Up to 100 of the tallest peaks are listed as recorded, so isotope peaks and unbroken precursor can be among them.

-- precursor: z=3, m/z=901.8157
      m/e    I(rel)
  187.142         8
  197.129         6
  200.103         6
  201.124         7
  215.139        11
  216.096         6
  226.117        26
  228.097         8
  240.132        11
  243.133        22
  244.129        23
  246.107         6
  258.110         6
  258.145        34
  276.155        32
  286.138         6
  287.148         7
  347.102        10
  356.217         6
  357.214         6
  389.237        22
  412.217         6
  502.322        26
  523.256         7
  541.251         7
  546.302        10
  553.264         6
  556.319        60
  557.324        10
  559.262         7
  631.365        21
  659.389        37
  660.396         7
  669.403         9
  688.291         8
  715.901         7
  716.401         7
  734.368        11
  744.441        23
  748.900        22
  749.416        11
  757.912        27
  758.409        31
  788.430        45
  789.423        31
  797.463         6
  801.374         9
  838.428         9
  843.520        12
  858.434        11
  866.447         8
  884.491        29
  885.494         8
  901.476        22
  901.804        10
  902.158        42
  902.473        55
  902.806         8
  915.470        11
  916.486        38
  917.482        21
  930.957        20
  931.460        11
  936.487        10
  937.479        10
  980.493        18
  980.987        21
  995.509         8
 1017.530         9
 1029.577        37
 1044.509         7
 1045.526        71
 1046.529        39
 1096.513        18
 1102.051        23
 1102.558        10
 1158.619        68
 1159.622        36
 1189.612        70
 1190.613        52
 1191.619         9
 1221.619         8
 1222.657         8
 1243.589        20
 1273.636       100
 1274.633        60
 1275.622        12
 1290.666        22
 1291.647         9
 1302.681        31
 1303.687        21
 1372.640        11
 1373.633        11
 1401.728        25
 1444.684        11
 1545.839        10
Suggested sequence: FREIIEQELDKIC(cam)GEVLELLEK (very high)
Modifications: carbamidomethylation on C13
Chemical formula: C120H199N29O39S
Theoretical neutral mass: 2702.4201 Da
Mass error: +1.9 ppm
Bonds covered: 17 of 21
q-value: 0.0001
Protein: 14-3-3 domain-containing protein (DPMN_189858, A0A9D4IB75)
Residues: 89-110
Species: Dreissena polymorpha
Neutral mass: 2702.425 Da
Order not fixed by the main ion series: F1-I4, E21-K22
Peak identities: 215.139 EI-28 internal, 243.133 EI internal, 244.129 DK internal, 258.110 EQ internal, 258.145 y2-18, 276.155 y2, 286.138 GEV internal, 287.148 b2-17, 347.102 C(cam)GE internal, 356.217 EII internal, 357.214 LDK internal, 389.237 y3, 502.322 y4, 546.302 b4, 631.365 y5, 659.389 b5, 660.396 b5 13C, 715.901 y12^2+, 716.401 y12^2+ 13C, 744.441 y6, 748.900 b12-18^2+, 757.912 b12^2+, 758.409 b12^2+ 13C, 788.430 b6, 843.520 y7, 866.447 b14^2+, 916.486 b7, 917.482 b7 13C, 930.957 b15^2+, 931.460 b15^2+ 13C, 980.493 b16^2+, 980.987 b16^2+ 13C, 1017.530 a8, 1029.577 y9, 1045.526 b8, 1046.529 b8 13C, 1158.619 b9, 1159.622 b9 13C, 1189.612 y10, 1190.613 y10 13C, 1191.619 y10 13C2, 1273.636 b10, 1274.633 b10 13C, 1302.681 y11, 1303.687 y11 13C, 1401.728 b11, 1545.839 y13

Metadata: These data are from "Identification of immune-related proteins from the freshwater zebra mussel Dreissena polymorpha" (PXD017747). Taxonomy: Dreissena polymorpha. Proteolysis: trypsin. The instrument in this experiment was Q Exactive HF.